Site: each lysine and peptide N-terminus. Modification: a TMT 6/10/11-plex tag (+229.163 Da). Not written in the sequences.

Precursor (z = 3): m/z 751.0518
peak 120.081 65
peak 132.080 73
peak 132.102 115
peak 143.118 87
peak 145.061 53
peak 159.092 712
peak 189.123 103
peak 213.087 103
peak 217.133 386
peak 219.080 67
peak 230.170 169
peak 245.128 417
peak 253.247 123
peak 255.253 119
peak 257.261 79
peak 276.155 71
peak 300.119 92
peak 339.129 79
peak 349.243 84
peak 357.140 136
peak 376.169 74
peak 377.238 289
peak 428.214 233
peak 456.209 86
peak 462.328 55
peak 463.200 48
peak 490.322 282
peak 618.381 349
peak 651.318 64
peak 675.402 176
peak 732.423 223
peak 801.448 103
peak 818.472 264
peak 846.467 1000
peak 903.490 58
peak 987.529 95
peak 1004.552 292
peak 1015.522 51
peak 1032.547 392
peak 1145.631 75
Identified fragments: 132.102 [y1 +I], 189.123 [y2 +G], 276.155 [y3 +S], 651.318 [y6 +PFM], 377.238 [b1 +F], 490.322 [b2 +L], 618.381 [b3 +Q], 675.402 [b4 +G], 732.423 [b5 +G], 846.467 [b6 +N], 1032.547 [b7 +W], 1145.631 [b8 +I], 1015.522 [b7-NH3], 349.243 [a1], 462.328 [a2], 818.472 [a6], 1004.552 [a7], 145.061 [internal SG], 213.087 [internal PD], 217.133 [internal PF-CO], 219.080 [internal MS], 245.128 [internal PF], 300.119 [internal PDS], 357.140 [internal PDSG], 376.169 [internal PFM], 456.209 [internal PDSGV], 463.200 [internal PFMS], 120.081 [imm F], 159.092 [imm W], 230.170 [tag ion]
Match: FLQGGNWIPDSGVPFMSGI
Confidence in the match: near certain, 99%
Modifications: only the fixed ones
Molecular formula: C102[13C]4H156N23[15N]O28S
Mass error: -0.5 ppm
Intensity explained: 86%
Bond coverage: 12 of 18
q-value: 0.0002
Source protein: Pectinesterase (KIW84_076417, A0A9D4VWF3)
Order taken from the database: P9-V13, P14-M16

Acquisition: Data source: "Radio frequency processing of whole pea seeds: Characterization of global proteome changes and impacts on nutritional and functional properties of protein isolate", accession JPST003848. The sample was obtained from Lathyrus oleraceus subsp. oleraceus. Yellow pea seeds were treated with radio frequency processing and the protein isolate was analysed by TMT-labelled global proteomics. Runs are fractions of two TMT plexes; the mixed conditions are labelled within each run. Recorded for this sample: material: seed protein isolate. The protease used was trypsin. What were the spectra measured on? Q Exactive.